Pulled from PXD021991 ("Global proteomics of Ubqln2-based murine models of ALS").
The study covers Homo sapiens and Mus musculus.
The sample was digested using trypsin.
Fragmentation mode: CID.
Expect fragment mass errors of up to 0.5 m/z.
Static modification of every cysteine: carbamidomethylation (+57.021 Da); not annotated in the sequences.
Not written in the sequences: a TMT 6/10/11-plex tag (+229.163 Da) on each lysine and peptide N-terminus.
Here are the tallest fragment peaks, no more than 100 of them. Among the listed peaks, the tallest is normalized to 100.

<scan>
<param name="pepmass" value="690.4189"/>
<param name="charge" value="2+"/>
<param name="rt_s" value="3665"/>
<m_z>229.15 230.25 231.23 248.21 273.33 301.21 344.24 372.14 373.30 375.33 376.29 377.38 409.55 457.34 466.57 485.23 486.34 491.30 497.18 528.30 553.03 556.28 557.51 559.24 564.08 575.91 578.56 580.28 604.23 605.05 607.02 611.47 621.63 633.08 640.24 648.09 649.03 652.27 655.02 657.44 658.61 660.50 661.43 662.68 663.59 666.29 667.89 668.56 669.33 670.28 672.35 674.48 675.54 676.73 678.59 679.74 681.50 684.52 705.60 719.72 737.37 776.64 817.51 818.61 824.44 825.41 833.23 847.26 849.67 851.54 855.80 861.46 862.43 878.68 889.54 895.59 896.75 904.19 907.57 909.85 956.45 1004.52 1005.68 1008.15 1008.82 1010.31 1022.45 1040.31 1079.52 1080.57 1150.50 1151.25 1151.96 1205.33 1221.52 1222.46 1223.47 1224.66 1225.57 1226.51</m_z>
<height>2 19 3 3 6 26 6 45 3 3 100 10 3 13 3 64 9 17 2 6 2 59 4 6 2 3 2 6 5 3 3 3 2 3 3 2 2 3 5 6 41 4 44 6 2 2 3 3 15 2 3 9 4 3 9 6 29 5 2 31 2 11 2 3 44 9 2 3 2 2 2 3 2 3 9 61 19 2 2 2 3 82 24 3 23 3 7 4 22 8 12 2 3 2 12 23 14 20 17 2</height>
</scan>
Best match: AAIAYGLDK
Certainty: low, 50%
Next best: AALAYGLDK, low, 50%
These differ only by I and L, which have the same mass.
Explained peaks for the first candidate: a1 (273.33), b1 (301.21), a2 (344.24), b2 (372.14), b2 M+1 (373.30), y1 (376.29), y1 M+1 (377.38), a3 (457.34), b3 (485.23), b3 M+1 (486.34), y2 (491.30), b4 (556.28), y4 (661.43), parent-H2O++ (681.50), b6 (776.64), y5 (824.44), y5 M+1 (825.41), b7 (889.54), y6 (895.59), y6 M+1 (896.75), b8 (1004.52), b8 M+1 (1005.68), y7 (1008.82), y8 (1079.52), y8 M+1 (1080.57)